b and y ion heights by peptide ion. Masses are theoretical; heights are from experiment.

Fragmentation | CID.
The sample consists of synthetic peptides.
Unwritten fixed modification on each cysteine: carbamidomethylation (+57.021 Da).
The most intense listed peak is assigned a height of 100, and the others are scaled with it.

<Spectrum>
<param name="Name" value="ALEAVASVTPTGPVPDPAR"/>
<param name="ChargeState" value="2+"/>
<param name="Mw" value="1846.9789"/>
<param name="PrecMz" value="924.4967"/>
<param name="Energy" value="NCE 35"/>
<mz_values>314.171 343.209 385.208 455.243 458.236 484.277 554.293 555.289 555.314 642.346 647.344 654.357 682.862 732.396 741.414 751.410 767.915 808.431 832.436 842.462 909.479 939.515 1006.532 1040.562 1097.584 1107.579 1194.636 1206.648 1293.680 1293.705 1364.717 1390.758 1463.785 1505.785 1534.822 1602.837 1663.865 1673.875</mz_values>
<intensity_values>2 8 3 1 1 6 3 27 27 6 1 4 1 1 8 4 1 9 1 25 2 1 81 2 1 100 1 12 31 31 12 1 1 4 1 1 1 2</intensity_values>
<label>"b3" "y3" "b4" "y9^2" "y4" "b5" "y11^2" "y5" "b6" "b7" "y13^2" "y6" "y14^2" "y15^2" "b8" "y7" "y16^2" "y8" "y17^2" "b9" "y9" "b10" "y10" "b11" "b12" "y11" "b13" "y12" "y13" "b14" "y14" "b15" "y15" "b16" "y16" "b17" "y17" "b18"</label>
</Spectrum>

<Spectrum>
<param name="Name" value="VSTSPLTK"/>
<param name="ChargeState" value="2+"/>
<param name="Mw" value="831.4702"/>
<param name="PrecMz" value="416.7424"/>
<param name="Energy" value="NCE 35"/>
<mz_values>147.113 187.108 229.652 248.160 273.168 288.155 323.692 361.245 367.208 375.187 458.297 472.240 545.329 585.324 646.377 686.372 733.409</mz_values>
<intensity_values>1 30 1 1 1 1 2 1 1 1 7 1 12 1 100 2 26</intensity_values>
<label>"y1" "b2" "y4^2" "y2" "y5^2" "b3" "y6^2" "y3" "y7^2" "b4" "y4" "b5" "y5" "b6" "y6" "b7" "y7"</label>
</Spectrum>

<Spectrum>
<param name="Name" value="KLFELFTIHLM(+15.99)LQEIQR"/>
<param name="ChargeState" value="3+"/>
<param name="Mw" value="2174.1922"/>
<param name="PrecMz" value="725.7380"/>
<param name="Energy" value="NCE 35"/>
<mz_values>242.186 303.178 316.194 337.185 389.255 416.262 440.252 467.245 496.794 518.297 523.787 545.304 565.324 592.316 621.866 631.381 673.363 695.384 699.382 751.926 772.916 778.450 786.447 815.955 829.458 879.497 880.476 893.980 933.482 937.018 967.514 992.582 1024.056 1046.566 1129.641 1183.625 1242.724 1296.709 1389.760 1397.757 1502.844 1544.825 1873.029</mz_values>
<intensity_values>3 3 1 1 4 7 1 3 1 5 3 7 17 20 14 6 18 13 16 4 25 4 14 4 24 3 11 23 15 8 100 28 70 10 3 7 1 2 1 1 1 1 1</intensity_values>
<label>"b2" "y2" "b5^2" "y5^2" "b3" "y3" "b7^2" "y7^2" "b8^2" "b4" "y8^2" "y4" "b9^2" "y9^2" "b10^2" "b5" "y5" "b11^2" "y11^2" "b12^2" "y12^2" "b6" "y6" "b13^2" "y13^2" "b7" "b14^2" "y14^2" "y7" "b15^2" "y15^2" "b8" "y16^2" "y8" "b9" "y9" "b10" "y10" "b11" "y11" "b12" "y12" "b15"</label>
</Spectrum>

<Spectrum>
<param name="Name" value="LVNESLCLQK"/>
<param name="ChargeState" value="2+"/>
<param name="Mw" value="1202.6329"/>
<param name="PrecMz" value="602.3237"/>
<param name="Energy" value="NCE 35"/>
<mz_values>213.160 275.171 327.203 331.189 374.705 388.255 439.226 456.245 496.247 543.277 545.782 548.286 656.361 661.370 748.402 816.392 877.445 929.476 991.488 1057.535 1090.556</mz_values>
<intensity_values>15 5 7 2 1 11 3 12 50 8 8 37 11 22 48 6 20 6 100 17 2</intensity_values>
<label>"b2" "y2" "b3" "y5^2" "y6^2" "y3" "y7^2" "b4" "y8^2" "b5" "y9^2" "y4" "b6" "y5" "y6" "b7" "y7" "b8" "y8" "b9" "y9"</label>
</Spectrum>

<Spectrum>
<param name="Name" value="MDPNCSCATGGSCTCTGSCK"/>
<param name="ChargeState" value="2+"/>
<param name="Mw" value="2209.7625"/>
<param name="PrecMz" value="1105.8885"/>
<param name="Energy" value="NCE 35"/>
<mz_values>307.143 344.127 394.175 451.197 458.170 552.245 618.201 638.242 705.233 712.275 753.776 797.292 813.323 865.264 877.307 934.328 936.301 982.855 1037.349 1040.368 1060.386 1094.370 1117.407 1151.391 1174.429 1238.423 1275.476 1346.513 1398.454 1499.502 1506.544 1593.576 1659.532 1753.607 1760.580 1817.602 1867.650 1904.634 1964.702</mz_values>
<intensity_values>1 1 1 2 1 3 1 1 2 3 1 1 5 4 1 1 8 100 8 3 6 3 7 2 20 1 14 7 2 2 5 6 2 2 2 1 1 1 1</intensity_values>
<label>"y2" "b3" "y3" "y4" "b4" "y5" "b5" "y12^2" "b6" "y6" "y14^2" "y15^2" "y7" "b7" "y16^2" "y17^2" "b8" "y18^2" "b9" "y19^2" "y9" "b10" "y10" "b11" "y11" "b12" "y12" "y13" "b13" "b14" "y14" "y15" "b15" "y16" "b16" "b17" "y17" "b18" "y18"</label>
</Spectrum>

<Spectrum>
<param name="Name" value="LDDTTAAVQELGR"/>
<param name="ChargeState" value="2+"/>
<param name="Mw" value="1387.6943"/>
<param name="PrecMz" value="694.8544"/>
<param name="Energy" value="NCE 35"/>
<mz_values>229.118 232.140 344.145 345.224 351.201 422.238 445.193 474.267 523.285 546.241 580.799 602.326 617.278 638.312 688.315 701.394 772.431 787.383 843.468 915.442 944.516 1044.484 1045.564 1157.568 1160.591 1214.590 1275.618</mz_values>
<intensity_values>5 15 8 18 1 3 11 36 2 19 9 93 37 5 5 53 100 46 71 23 33 10 11 29 8 12 2</intensity_values>
<label>"b2" "y2" "b3" "y3" "y6^2" "y8^2" "b4" "y4" "y10^2" "b5" "y11^2" "y5" "b6" "y12^2" "b7" "y6" "y7" "b8" "y8" "b9" "y9" "b10" "y10" "b11" "y11" "b12" "y12"</label>
</Spectrum>

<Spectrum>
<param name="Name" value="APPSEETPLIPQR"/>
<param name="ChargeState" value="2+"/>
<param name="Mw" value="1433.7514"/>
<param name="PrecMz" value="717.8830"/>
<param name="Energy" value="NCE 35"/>
<mz_values>266.150 303.178 353.182 362.229 400.230 477.274 482.225 513.314 585.312 611.267 626.398 633.838 682.364 712.315 723.451 809.368 824.499 922.452 953.541 1035.536 1082.584 1132.589 1169.616 1260.647 1266.669 1363.722</mz_values>
<intensity_values>1 1 1 1 100 1 6 7 1 11 1 29 55 1 23 1 19 6 14 95 5 1 4 2 42 1</intensity_values>
<label>"b3" "y2" "b4" "y6^2" "y3" "y8^2" "b5" "y4" "y10^2" "b6" "y5" "y11^2" "y12^2" "b7" "y6" "b8" "y7" "b9" "y8" "b10" "y9" "b11" "y10" "b12" "y11" "y12"</label>
</Spectrum>

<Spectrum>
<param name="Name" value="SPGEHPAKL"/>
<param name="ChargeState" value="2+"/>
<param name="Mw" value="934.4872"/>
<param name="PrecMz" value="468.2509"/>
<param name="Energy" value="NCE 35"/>
<mz_values>185.092 242.114 260.197 283.176 331.234 371.156 376.208 402.704 424.735 428.287 508.215 565.346 605.268 676.305 694.388 751.410 804.400</mz_values>
<intensity_values>9 5 9 1 4 13 50 100 41 52 24 11 2 47 9 29 10</intensity_values>
<label>"b2" "b3" "y2" "y5^2" "y3" "b4" "y7^2" "b8^2" "y8^2" "y4" "b5" "y5" "b6" "b7" "y6" "y7" "b8"</label>
</Spectrum>

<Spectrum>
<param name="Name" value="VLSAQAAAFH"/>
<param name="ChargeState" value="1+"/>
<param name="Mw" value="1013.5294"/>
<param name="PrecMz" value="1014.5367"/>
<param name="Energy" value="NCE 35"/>
<mz_values>300.192 303.145 371.229 374.182 445.219 499.287 516.257 570.325 641.362 644.315 712.399 715.352 802.384 859.467 915.468</mz_values>
<intensity_values>1 3 1 15 21 5 24 9 19 10 60 21 44 100 4</intensity_values>
<label>"b3" "y2" "b4" "y3" "y4" "b5" "y5" "b6" "b7" "y6" "b8" "y7" "y8" "b9" "y9"</label>
</Spectrum>

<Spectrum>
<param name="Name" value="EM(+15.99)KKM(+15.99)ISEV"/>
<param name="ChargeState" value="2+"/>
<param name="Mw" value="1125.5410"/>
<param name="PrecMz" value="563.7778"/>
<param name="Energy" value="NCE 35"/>
<mz_values>247.129 277.085 334.161 340.659 405.180 425.739 440.717 447.245 499.256 505.238 533.275 594.280 680.311 722.375 793.395 850.470 880.427 997.506 1009.469</mz_values>
<intensity_values>3 4 14 1 2 6 17 10 72 100 18 3 1 19 18 23 15 1 2</intensity_values>
<label>"y2" "b2" "y3" "b5^2" "b3" "y7^2" "b7^2" "y4" "y8^2" "b8^2" "b4" "y5" "b5" "y6" "b6" "y7" "b7" "y8" "b8"</label>
</Spectrum>

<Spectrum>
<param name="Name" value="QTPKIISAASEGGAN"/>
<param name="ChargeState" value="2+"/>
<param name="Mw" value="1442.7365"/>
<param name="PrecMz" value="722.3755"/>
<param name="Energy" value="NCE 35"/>
<mz_values>204.098 230.114 261.119 318.141 327.166 420.253 447.183 455.261 499.287 534.215 559.296 563.809 568.345 592.320 605.253 607.822 620.830 656.349 658.346 676.290 681.429 763.322 768.461 839.499 876.406 910.536 989.490 997.568 1117.585 1126.610 1183.632 1214.638 1240.653 1311.690 1315.685</mz_values>
<intensity_values>1 12 3 20 2 2 15 6 5 69 2 7 11 12 57 100 27 53 9 25 74 82 14 28 26 50 8 18 1 27 11 58 6 3 1</intensity_values>
<label>"y2" "b2" "y3" "y4" "b3" "b8^2" "y5" "b4" "b10^2" "y6" "y12^2" "b11^2" "b5" "b12^2" "y7" "y13^2" "b13^2" "b14^2" "y14^2" "y8" "b6" "y9" "b7" "b8" "y10" "b9" "y11" "b10" "y12" "b11" "b12" "y13" "b13" "b14" "y14"</label>
</Spectrum>

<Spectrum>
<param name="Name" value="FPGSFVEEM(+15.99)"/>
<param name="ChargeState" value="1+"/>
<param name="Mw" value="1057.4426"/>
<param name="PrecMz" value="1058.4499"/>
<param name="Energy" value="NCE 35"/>
<mz_values>295.096 302.150 389.182 424.138 523.207 536.250 635.319 670.275 757.307 764.361 814.329 893.404 911.382</mz_values>
<intensity_values>1 1 8 4 8 12 41 8 3 52 15 100 24</intensity_values>
<label>"y2" "b3" "b4" "y3" "y4" "b5" "b6" "y5" "y6" "b7" "y7" "b8" "y8"</label>
</Spectrum>

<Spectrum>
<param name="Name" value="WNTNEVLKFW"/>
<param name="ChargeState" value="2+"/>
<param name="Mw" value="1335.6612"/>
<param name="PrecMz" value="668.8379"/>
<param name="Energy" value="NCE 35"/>
<mz_values>205.097 301.130 352.166 402.177 411.231 468.253 480.261 493.259 516.220 518.777 566.793 593.345 645.263 692.413 744.331 821.456 857.415 935.499 985.510 1036.546 1132.579 1150.589</mz_values>
<intensity_values>16 20 92 9 1 1 90 3 5 6 26 55 20 30 24 21 33 24 100 62 84 10</intensity_values>
<label>"y1" "b2" "y2" "b3" "y6^2" "y7^2" "y3" "b8^2" "b4" "y8^2" "b9^2" "y4" "b5" "y5" "b6" "y6" "b7" "y7" "b8" "y8" "b9" "y9"</label>
</Spectrum>